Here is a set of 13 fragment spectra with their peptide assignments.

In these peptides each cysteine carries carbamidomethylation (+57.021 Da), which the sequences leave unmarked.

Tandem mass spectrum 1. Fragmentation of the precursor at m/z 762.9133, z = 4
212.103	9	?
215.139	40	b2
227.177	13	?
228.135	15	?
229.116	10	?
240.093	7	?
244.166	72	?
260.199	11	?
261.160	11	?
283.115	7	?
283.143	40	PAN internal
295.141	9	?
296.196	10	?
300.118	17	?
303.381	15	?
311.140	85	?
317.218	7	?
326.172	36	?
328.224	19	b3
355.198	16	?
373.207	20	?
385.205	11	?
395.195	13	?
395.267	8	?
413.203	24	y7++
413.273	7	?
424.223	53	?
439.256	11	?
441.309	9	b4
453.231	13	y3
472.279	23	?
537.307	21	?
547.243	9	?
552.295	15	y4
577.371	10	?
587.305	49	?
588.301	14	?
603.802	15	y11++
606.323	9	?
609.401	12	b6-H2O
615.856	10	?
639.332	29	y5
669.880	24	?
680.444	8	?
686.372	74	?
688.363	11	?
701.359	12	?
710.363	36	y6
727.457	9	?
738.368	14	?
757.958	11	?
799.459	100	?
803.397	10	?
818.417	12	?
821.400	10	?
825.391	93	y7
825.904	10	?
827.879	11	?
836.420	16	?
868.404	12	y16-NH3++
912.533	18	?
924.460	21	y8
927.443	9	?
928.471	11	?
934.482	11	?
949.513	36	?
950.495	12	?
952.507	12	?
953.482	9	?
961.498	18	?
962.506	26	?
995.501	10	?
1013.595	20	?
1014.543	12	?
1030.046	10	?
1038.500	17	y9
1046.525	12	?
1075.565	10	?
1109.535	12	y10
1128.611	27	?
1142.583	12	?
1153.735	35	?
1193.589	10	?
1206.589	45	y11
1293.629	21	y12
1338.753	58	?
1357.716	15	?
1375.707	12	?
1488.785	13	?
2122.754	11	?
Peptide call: TILLSVISLLNEPNTFSPANVDASVMFR
Estimated probability: 0.90
Runners-up: none
Elemental formula: C137H222N34O42S; Intensity explained: 26%; Species: Homo sapiens; Neutral mass: 3047.624 Da

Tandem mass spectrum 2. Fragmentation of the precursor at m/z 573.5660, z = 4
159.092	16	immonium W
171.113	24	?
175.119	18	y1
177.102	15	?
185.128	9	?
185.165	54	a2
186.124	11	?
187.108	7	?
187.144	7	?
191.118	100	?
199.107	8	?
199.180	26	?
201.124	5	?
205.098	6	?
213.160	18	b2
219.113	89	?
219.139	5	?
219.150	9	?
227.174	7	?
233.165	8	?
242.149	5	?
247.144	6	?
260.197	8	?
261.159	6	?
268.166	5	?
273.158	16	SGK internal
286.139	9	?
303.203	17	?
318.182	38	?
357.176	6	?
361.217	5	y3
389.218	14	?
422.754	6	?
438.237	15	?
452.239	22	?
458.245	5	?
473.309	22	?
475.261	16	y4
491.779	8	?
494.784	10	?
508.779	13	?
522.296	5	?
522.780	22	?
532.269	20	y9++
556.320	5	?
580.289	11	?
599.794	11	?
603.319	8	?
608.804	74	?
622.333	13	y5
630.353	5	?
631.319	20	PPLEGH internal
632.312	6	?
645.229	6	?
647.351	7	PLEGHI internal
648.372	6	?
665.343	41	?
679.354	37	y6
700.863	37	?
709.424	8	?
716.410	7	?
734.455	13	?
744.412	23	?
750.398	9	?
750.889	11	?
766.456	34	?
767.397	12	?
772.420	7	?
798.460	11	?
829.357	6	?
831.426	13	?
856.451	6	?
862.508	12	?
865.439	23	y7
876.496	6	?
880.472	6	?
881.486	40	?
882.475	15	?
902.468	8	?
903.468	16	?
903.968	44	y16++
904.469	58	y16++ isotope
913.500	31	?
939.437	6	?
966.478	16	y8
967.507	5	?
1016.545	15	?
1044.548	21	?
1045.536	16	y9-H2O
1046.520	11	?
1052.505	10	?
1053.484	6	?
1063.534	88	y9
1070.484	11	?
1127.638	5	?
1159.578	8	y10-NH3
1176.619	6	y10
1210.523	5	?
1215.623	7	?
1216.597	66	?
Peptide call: VLSGKPPLEGHIPTWGFNSVR
Estimated probability: 0.99
Runners-up: none
Elemental formula: C106H163N29O28; Intensity explained: 28%; Species: Homo sapiens; Neutral mass: 2290.235 Da

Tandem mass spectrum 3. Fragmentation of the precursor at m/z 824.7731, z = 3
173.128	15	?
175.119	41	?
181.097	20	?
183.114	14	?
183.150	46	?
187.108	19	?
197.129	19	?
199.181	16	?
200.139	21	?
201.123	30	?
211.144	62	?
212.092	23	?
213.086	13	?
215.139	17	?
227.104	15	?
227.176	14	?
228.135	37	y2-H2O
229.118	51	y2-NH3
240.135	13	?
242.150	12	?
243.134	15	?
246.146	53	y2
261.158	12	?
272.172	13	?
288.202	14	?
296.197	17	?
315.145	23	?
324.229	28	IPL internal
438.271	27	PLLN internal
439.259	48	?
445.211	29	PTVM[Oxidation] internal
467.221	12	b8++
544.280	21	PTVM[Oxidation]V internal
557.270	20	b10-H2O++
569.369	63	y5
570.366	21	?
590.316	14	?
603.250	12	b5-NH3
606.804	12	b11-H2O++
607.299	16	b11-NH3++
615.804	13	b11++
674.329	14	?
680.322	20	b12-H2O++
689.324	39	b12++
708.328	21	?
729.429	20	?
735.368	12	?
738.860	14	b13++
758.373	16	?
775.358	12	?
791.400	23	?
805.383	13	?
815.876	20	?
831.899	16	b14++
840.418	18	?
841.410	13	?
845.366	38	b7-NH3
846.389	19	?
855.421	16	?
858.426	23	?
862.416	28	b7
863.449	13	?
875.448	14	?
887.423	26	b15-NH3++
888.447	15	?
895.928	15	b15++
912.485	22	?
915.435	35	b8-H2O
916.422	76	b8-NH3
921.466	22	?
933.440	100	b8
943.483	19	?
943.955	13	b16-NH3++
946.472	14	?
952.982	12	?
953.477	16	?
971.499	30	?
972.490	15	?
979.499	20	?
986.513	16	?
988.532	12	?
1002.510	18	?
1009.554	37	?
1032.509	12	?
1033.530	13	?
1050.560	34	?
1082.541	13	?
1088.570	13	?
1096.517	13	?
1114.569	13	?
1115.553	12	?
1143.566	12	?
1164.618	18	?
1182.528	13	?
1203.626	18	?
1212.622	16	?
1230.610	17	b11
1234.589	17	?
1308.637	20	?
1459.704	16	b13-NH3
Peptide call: QPHQEELAPTVM[Oxidation]VWQIPLLNI
Estimated probability: 0.90
Runners-up: none
Elemental formula: C113H178N28O32S; Intensity explained: 38%; Species: Homo sapiens; Neutral mass: 2471.297 Da

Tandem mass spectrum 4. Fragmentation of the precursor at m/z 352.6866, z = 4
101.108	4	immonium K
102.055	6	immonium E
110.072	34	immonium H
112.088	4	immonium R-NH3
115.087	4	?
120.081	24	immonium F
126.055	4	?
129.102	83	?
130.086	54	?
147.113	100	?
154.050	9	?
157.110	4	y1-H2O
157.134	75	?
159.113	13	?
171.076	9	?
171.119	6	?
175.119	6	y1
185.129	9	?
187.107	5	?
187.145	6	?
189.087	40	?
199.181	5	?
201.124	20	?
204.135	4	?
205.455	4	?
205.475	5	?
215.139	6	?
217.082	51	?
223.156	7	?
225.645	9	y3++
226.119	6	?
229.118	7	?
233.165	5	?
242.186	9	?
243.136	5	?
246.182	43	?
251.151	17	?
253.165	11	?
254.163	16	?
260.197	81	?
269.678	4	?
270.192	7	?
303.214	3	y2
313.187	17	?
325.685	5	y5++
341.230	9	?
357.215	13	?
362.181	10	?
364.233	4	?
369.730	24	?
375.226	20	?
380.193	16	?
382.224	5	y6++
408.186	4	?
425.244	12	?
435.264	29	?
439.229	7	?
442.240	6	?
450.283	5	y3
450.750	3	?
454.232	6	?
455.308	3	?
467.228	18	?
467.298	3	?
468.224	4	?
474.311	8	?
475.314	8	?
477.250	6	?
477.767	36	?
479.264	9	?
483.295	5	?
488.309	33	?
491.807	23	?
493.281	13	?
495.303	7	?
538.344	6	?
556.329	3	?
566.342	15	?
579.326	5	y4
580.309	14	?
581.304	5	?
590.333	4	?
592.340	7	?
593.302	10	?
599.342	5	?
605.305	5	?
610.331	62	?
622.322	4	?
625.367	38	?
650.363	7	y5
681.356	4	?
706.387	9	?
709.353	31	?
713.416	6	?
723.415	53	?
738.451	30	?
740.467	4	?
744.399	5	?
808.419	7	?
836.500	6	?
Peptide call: M[Oxidation]VNHFIAEFKR
Estimated probability: 0.90
Runners-up: none
Elemental formula: C64H98N18O16S; Intensity explained: 8%; Species: Homo sapiens; Neutral mass: 1406.717 Da

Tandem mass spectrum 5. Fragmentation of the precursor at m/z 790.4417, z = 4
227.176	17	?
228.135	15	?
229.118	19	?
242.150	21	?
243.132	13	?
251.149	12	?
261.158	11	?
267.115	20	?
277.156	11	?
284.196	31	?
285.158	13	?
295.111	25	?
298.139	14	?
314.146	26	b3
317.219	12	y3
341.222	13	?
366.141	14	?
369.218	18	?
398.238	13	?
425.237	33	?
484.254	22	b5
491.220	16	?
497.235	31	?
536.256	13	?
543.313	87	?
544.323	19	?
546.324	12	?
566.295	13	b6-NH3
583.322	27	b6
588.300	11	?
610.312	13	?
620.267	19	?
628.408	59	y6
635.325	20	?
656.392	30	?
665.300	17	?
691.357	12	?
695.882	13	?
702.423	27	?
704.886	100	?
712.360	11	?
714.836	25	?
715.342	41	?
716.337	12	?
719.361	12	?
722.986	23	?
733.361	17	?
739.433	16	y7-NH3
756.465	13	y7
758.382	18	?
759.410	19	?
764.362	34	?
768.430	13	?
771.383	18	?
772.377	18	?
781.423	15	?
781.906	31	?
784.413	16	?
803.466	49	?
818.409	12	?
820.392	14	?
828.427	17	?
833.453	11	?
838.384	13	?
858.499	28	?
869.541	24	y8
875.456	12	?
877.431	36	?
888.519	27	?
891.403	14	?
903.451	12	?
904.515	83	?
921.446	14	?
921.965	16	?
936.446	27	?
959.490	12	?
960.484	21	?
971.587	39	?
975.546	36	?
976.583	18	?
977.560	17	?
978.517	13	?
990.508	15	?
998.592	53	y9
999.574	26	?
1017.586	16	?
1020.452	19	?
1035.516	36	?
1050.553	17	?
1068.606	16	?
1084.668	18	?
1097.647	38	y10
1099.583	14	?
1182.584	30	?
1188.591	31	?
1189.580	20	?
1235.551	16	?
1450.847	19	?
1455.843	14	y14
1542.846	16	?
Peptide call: NAQVAVTQYQVLSSTLSSALVELQPITGIK
Estimated probability: 0.90
Runners-up: none
Elemental formula: C140H236N36O46; Intensity explained: 14%; Species: Homo sapiens; Neutral mass: 3157.738 Da

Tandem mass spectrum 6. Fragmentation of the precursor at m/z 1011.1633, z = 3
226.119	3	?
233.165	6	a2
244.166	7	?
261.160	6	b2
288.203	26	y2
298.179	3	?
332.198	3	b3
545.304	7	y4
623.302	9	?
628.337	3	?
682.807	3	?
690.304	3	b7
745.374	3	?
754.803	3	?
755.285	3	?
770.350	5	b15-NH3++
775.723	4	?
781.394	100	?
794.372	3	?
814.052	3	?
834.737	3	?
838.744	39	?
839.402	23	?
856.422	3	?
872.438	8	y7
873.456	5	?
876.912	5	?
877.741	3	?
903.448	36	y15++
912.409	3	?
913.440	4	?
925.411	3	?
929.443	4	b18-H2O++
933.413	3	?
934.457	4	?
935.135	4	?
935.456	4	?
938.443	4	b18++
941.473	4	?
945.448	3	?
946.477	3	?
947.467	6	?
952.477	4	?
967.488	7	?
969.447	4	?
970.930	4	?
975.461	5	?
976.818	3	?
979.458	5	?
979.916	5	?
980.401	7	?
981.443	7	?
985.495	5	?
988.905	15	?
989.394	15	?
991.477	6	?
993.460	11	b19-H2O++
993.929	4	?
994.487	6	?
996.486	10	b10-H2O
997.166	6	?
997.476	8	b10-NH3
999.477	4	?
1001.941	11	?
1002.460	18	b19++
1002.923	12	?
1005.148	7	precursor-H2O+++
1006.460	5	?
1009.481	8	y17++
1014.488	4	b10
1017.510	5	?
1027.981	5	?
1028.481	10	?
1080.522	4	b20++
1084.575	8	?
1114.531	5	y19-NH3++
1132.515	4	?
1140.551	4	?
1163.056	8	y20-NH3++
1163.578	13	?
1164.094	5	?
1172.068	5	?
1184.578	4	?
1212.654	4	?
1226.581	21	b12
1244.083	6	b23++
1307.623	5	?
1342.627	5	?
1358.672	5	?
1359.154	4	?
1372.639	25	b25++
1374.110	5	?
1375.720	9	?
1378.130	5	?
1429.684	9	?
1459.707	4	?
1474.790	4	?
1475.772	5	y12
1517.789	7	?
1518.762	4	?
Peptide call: FLAADGDPARPDGSWTFAQRPTEQELR
Estimated probability: 0.90
Runners-up: none
Elemental formula: C133H199N39O43; Intensity explained: 31%; Species: Homo sapiens; Neutral mass: 3030.468 Da

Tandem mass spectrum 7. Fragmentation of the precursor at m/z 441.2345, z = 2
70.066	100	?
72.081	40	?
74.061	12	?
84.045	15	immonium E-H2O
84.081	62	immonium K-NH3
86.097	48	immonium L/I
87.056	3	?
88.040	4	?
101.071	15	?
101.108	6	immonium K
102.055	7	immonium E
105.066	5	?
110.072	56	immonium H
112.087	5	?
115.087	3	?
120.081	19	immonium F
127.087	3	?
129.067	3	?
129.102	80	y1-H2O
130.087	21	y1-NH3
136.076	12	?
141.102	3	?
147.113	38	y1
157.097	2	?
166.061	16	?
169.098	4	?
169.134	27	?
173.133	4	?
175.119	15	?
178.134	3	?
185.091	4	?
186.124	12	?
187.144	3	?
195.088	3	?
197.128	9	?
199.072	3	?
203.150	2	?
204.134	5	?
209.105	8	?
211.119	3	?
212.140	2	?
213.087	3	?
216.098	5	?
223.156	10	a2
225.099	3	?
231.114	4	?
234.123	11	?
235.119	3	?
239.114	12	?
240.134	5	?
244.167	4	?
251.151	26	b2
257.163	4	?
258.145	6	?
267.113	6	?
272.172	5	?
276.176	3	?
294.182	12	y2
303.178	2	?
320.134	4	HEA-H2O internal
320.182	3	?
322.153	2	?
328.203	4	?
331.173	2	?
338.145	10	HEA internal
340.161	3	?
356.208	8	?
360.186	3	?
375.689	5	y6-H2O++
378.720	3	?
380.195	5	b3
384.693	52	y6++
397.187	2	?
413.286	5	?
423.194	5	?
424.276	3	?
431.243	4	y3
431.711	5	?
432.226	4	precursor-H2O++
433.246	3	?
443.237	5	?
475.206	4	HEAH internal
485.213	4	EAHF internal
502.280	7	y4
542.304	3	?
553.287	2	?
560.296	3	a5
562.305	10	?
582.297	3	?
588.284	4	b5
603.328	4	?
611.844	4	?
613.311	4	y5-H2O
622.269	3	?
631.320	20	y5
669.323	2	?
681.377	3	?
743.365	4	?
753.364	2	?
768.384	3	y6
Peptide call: LHEAHFK
Estimated probability: 0.99
Runners-up: none
Elemental formula: C41H60N12O10; Intensity explained: 51%; Species: Homo sapiens; Neutral mass: 880.454 Da

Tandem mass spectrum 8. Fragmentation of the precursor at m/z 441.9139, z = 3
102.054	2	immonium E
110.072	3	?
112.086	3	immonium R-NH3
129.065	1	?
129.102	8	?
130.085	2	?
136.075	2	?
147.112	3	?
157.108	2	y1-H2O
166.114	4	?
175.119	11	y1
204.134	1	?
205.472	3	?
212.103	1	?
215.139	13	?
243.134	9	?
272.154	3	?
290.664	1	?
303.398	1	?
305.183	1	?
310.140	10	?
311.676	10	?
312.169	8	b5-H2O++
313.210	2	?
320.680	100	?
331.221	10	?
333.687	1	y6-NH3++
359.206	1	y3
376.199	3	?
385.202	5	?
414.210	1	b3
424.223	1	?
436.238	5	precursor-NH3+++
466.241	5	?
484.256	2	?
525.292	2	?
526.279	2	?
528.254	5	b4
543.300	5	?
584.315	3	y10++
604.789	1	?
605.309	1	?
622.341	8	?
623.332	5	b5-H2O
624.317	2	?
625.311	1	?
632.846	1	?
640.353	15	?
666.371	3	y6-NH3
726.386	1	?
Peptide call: REQNLPARPSR
Estimated probability: 0.99
Runners-up: none
Elemental formula: C54H94N22O17; Intensity explained: 17%; Species: Homo sapiens; Neutral mass: 1322.720 Da

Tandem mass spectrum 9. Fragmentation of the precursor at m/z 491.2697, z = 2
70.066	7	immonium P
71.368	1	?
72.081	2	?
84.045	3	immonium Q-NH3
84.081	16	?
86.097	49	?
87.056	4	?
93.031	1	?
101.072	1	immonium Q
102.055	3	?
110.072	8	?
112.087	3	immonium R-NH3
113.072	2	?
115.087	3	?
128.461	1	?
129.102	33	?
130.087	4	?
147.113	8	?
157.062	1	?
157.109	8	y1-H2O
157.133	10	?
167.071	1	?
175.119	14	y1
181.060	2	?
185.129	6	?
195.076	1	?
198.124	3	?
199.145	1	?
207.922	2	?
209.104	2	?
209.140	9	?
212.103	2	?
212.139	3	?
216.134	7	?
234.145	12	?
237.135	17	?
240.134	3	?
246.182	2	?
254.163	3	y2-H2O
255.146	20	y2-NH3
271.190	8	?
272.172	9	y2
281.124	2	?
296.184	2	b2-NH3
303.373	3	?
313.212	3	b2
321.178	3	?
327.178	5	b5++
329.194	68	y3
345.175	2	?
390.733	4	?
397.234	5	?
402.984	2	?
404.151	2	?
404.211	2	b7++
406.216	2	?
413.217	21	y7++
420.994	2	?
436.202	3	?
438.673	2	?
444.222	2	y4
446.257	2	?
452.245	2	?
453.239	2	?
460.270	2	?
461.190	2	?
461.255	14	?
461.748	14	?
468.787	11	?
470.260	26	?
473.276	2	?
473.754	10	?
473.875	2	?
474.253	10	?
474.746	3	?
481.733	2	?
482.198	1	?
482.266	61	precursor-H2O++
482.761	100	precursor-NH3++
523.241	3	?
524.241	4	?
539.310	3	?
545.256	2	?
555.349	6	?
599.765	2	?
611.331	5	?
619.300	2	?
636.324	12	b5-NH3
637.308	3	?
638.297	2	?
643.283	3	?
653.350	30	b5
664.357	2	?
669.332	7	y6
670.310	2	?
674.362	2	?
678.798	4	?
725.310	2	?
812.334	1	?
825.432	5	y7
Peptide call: RRPQDGPR
Estimated probability: 0.99
Runners-up: none
Elemental formula: C39H68N18O12; Intensity explained: 48%; Species: Homo sapiens; Neutral mass: 980.525 Da

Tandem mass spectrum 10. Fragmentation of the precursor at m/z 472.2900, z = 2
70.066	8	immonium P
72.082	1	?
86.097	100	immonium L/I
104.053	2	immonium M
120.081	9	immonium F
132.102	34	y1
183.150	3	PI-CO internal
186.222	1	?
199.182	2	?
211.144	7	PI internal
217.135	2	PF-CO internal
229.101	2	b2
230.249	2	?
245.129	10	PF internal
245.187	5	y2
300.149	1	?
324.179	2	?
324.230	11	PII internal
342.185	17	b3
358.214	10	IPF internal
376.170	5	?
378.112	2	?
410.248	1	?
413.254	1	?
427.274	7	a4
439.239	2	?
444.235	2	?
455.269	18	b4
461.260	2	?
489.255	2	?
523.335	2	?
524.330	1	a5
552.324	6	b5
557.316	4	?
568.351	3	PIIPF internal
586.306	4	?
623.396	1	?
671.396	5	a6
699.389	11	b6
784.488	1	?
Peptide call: MPIIPFLL
Estimated probability: 0.99
Runners-up: none
Elemental formula: C48H78N8O9S; Intensity explained: 88%; Species: Homo sapiens; Neutral mass: 942.565 Da

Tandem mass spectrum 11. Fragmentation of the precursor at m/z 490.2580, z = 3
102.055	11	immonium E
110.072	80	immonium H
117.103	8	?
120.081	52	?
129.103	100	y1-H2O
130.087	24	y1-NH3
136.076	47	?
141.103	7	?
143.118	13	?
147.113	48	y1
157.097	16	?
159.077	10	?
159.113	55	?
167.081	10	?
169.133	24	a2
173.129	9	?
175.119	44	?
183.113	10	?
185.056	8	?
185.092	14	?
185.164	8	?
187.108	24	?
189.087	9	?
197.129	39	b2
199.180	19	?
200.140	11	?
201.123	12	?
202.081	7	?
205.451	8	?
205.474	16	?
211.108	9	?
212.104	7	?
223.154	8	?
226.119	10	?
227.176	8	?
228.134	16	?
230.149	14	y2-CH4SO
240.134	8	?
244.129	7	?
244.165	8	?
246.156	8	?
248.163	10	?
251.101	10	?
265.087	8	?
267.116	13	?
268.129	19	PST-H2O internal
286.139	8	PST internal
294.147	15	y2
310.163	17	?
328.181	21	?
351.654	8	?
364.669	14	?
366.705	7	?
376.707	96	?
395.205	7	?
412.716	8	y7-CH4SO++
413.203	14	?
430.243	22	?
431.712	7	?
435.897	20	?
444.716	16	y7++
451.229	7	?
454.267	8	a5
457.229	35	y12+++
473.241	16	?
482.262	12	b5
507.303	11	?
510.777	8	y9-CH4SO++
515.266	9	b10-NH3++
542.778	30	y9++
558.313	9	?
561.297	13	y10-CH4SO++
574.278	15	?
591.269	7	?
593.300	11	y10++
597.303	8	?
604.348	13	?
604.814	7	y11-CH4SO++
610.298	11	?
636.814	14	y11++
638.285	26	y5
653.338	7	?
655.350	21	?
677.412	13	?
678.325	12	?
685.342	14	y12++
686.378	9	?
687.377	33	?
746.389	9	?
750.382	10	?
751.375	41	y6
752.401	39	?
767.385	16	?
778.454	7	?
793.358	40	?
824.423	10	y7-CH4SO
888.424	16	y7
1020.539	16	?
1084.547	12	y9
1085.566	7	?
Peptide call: VPSTPVHLTNEM[Oxidation]K
Estimated probability: 0.99
Runners-up: none
Elemental formula: C63H105N17O21S; Intensity explained: 37%; Species: Homo sapiens; Neutral mass: 1467.752 Da

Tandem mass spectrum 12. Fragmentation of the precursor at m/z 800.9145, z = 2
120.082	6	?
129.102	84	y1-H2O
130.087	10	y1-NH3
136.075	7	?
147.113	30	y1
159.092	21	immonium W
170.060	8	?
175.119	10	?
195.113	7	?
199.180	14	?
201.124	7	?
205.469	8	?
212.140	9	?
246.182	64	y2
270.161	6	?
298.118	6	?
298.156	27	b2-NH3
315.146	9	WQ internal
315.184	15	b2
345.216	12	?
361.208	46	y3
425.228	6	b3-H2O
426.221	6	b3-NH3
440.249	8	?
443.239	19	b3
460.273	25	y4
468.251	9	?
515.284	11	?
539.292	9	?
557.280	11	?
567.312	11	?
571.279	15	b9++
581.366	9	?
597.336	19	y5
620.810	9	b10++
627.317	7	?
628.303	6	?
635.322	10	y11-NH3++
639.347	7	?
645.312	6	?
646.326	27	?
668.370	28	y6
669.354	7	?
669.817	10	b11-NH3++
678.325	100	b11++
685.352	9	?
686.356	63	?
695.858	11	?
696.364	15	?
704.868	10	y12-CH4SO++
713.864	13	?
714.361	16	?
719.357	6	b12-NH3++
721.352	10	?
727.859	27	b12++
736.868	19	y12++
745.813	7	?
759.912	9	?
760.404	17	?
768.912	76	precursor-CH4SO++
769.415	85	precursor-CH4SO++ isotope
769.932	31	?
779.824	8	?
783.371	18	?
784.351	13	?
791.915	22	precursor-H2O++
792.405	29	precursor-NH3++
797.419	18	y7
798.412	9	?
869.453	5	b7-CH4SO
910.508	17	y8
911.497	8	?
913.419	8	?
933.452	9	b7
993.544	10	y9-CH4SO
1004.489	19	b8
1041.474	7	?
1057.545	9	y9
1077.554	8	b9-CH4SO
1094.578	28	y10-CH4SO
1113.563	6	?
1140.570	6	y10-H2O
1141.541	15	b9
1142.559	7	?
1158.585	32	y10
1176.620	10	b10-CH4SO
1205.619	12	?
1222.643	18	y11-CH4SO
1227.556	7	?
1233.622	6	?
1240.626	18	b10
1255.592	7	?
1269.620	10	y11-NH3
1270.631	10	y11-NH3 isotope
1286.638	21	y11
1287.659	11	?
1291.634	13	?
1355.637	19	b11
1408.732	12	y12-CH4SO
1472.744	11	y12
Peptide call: KWQTM[Oxidation]IEAHVDVK
Estimated probability: 0.99
Runners-up: none
Elemental formula: C71H113N19O21S; Intensity explained: 67%; Species: Homo sapiens; Neutral mass: 1599.814 Da

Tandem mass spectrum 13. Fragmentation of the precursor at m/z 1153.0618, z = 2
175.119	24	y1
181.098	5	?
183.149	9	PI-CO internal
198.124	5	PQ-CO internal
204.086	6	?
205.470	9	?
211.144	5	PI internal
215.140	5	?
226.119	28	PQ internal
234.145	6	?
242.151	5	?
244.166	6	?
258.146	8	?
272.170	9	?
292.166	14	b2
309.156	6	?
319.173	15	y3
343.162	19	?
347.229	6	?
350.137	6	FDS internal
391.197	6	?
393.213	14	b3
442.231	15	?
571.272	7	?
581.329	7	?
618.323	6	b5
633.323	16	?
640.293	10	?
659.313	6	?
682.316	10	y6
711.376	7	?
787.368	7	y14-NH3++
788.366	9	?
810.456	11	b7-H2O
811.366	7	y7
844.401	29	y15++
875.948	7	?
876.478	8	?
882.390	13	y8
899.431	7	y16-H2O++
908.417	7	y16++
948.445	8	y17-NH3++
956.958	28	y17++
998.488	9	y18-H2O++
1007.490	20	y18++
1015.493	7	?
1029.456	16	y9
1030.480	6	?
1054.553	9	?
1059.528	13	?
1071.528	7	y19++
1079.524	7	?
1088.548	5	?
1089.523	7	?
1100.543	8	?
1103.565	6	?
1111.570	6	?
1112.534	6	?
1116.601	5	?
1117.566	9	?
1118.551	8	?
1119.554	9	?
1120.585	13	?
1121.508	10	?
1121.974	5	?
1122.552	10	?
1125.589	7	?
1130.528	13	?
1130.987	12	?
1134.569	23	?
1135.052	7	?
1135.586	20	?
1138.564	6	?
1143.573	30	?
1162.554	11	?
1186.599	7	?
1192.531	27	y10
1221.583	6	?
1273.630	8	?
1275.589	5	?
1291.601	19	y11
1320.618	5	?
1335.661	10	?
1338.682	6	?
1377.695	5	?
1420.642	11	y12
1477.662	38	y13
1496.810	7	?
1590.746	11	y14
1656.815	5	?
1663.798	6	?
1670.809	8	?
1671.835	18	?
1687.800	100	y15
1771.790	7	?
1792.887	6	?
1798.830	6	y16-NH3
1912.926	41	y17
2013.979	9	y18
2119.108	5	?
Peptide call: YKTPQPIGEVYFAETFDSGR
Estimated probability: 0.99
Runners-up: none
Elemental formula: C106H153N25O33; Intensity explained: 49%; Species: Homo sapiens; Neutral mass: 2304.109 Da

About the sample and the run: The sample was sourced from Homo sapiens. Conditions of this sample: material: anti-Flag immunoprecipitate from whole-cell lysate; extract: Flag affinity pull-down, SDS-PAGE gel bands. Proteins were digested with trypsin. MS/MS on Q Exactive HF, fragmentation by HCD.